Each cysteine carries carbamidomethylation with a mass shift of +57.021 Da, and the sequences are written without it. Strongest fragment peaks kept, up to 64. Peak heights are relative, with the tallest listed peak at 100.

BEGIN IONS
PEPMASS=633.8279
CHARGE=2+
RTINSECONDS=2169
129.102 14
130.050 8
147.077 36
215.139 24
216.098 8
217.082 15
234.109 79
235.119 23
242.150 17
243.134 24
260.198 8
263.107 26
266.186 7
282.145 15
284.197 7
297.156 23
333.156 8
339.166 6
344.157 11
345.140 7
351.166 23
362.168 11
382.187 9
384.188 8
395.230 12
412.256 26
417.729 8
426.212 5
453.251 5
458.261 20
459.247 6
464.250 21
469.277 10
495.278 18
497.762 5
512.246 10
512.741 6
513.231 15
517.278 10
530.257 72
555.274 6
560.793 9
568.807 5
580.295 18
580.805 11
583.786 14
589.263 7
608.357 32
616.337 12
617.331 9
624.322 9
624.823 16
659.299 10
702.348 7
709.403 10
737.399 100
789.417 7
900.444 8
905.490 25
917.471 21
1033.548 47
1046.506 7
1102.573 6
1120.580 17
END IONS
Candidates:
1) PHFLLEPAQSQ (0.99)
Modifications: none | Molecular formula: C58H87N15O17 | Calculated mass: 1265.6404 Da | Mass error: +0.6 ppm | Cleavages seen: 8 of 10 | Measured neutral mass: 1265.641 Da
Marked peaks: y1 147.077, y2 234.109, y3 362.168, y5 530.257, y6 659.299, b2 235.119, b3 382.187, b5 608.357, b6 737.399, b7++ 417.729, b8 905.490, b8++ 453.251, b9 1033.548, b9++ 517.278, b10 1120.580, b10++ 560.793, y1-NH3 130.050, y2-H2O 216.098, y2-NH3 217.082, y3-H2O 344.157, y3-NH3 345.140, y5-H2O 512.246, y5-NH3 513.231, b10-H2O 1102.573, a6 709.403, precursor-H2O++ 624.823, internal LE-CO 215.139, internal LE 243.134, internal PAQ 297.156, internal PAQS 384.188

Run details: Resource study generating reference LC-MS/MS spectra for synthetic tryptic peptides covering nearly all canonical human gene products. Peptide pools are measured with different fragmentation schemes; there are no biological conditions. The sample: run type: standard. The fragmentation method was HCD. The peptides are synthetic standards.